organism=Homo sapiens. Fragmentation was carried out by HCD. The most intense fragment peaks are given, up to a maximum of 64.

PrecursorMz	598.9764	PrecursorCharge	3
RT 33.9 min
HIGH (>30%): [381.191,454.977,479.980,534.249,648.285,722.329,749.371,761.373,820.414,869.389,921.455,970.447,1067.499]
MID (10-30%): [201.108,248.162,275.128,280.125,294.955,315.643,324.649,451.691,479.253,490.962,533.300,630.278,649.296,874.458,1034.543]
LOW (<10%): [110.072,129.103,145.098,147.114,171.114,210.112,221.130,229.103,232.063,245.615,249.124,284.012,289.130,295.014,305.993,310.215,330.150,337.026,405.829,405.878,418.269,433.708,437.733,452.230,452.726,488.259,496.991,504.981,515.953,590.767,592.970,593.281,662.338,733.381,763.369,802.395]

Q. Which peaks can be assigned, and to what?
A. 147.114 -> y1 | 418.269 -> y4 | 533.300 -> y5 | 662.338 -> y6 | 749.371 -> y7 | 820.414 -> y8 | 921.455 -> y9 | 1034.543 -> y10 | 275.128 -> b2 | 245.615 -> b4(2+) | 289.130 -> b5(2+) | 648.285 -> b6 | 324.649 -> b6(2+) | 761.373 -> b7 | 381.191 -> b7(2+) | 874.458 -> b8 | 437.733 -> b8(2+) | 488.259 -> b9(2+) | 129.103 -> y1-H2O | 802.395 -> y8-H2O | 452.230 -> y9-H2O(2+) | 452.726 -> y9-NH3(2+) | 280.125 -> b5-H2O(2+) | 630.278 -> b6-H2O | 315.643 -> b6-H2O(2+) | 479.253 -> b9-H2O(2+) | 733.381 -> a7 | 592.970 -> precursor-H2O(3+) | 110.072 -> imm. H

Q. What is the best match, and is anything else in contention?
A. HHSQSALLTASEDGTLK (confidence 99%)
Apparently also in the isolation window: MPTFESEETK (2+, m/z 599.77): 229.103 -> b2 | 248.162 -> y2 | 330.150 -> b3 | 593.281 -> y5 | 722.329 -> y6 | 869.389 -> y7 | 970.447 -> y8 | 1067.499 -> y9